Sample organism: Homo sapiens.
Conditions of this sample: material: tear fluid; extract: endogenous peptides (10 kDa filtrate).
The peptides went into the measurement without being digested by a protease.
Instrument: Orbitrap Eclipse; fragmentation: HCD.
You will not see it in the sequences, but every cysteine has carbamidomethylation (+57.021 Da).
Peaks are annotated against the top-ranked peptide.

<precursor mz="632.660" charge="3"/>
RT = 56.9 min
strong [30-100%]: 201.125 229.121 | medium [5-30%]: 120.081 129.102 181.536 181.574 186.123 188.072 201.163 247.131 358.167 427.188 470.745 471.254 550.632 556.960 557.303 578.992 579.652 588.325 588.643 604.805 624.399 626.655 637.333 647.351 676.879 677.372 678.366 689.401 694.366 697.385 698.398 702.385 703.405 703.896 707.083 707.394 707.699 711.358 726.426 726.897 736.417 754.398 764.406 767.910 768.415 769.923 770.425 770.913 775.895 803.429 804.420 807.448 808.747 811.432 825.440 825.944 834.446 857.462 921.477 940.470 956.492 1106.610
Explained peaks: 201.13 a2, 229.12 b2, 247.13 y2, 358.17 b3, 427.19 b4-H2O, 470.75 y8^2+, 604.81 b12^2+, 626.66 precursor-H2O^3+, 676.88 y13^2+, 769.92 y15^2+, 770.43 y15^2+ M+1, 775.90 b15^2+, 803.43 y7, 825.44 b16^2+, 825.94 y16-NH3^2+, 834.45 y16^2+, 857.46 b9, 940.47 y8
Best candidate: DLESVGKGAVHDVKDVLD - 90%
Mods: none; Chemical formula: C81H134N22O30; Intensity explained: 47%; Backbone bonds with an ion: 9 of 17; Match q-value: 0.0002; From protein: Dermcidin (DCD, P81605); Position in protein: 90-107; Order not shown by the fragments: D1-L2, S4-V5, G6-A9, V13-D15, L17-D18